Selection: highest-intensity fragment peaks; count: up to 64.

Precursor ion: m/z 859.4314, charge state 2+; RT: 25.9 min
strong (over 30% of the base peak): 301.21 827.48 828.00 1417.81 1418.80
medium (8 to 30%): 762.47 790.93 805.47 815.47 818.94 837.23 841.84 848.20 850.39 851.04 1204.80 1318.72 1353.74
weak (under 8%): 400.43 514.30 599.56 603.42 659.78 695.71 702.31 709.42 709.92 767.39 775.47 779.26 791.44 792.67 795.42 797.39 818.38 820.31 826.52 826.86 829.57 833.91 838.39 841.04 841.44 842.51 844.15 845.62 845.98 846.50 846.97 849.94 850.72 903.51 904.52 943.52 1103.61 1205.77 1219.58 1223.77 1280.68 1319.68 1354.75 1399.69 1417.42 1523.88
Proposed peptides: {"HGM[Oxidation]GDTSIKFEVVPGK": "confident, 99%"}
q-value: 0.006
Protein's organism: Homo sapiens
Precursor neutral mass: 1716.848 Da
Specificity: one end was not made by the enzyme
Stretches of unproven order: M3-D5, T6-S7, F10-E11, P14-K16
Interpreted peaks: 1417.81 -> b13 | 301.21 -> y3 | 1418.80 -> b13 iso1 | 850.39 -> precursor-18^2 | 790.93 -> y15^2 | 815.47 -> b8 | 762.47 -> y14^2 | 1318.72 -> b12 | 1204.80 -> y11 | 1399.69 -> b13-18 | 1219.58 -> b11 | 514.30 -> b5 | 1205.77 -> y11 iso1 | 1523.88 -> y14 | 943.52 -> b9 | 797.39 -> b8-18 | 1319.68 -> b12 iso1 | 775.47 -> y7 | 702.31 -> b7 | 400.43 -> y4

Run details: The sample was taken from Homo sapiens. Sample conditions: material: DGCR8 protein gel band; genotype: control; extract: in-gel tryptic digest. The protease used was trypsin. The instrument in this experiment was Orbitrap Fusion; ions were fragmented by CID. Fragment tolerance: 0.5 m/z.